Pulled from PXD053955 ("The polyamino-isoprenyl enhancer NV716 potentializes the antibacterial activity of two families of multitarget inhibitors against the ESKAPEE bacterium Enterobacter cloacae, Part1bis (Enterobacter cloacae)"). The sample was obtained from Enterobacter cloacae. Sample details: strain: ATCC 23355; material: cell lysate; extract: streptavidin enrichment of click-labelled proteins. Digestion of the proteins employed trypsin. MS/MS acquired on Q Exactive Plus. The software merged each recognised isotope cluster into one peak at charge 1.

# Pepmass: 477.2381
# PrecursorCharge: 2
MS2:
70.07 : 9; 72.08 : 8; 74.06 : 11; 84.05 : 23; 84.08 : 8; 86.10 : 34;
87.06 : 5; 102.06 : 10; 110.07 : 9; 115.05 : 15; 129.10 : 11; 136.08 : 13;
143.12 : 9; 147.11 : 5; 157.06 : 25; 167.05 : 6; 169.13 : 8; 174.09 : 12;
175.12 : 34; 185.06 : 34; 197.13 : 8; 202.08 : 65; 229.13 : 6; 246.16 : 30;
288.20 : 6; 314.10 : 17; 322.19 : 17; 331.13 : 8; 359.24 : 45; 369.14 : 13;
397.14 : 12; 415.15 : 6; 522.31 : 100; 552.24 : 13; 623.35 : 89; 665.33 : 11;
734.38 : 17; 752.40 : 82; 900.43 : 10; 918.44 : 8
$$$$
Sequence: SNETYLAR - 0.99
Modifications: none; Molecular formula: C40H64N12O15; Calculated mass: 952.4614 Da; Precursor error: +0.2 ppm; Matched intensity: 75%; Bonds covered: 6 of 7
Peak annotations:
522.31	y4
623.35	y5
752.40	y6
202.08	b2
359.24	y3
175.12	y1
185.06	b2-NH3
86.10	imm. L/I
246.16	y2
84.05	imm. E-H2O
734.38	y6-H2O
314.10	b3-NH3
136.08	imm. Y
174.09	a2
74.06	imm. T
102.06	imm. E
331.13	b3
415.15	b4-NH3
229.13	y2-NH3
87.06	imm. N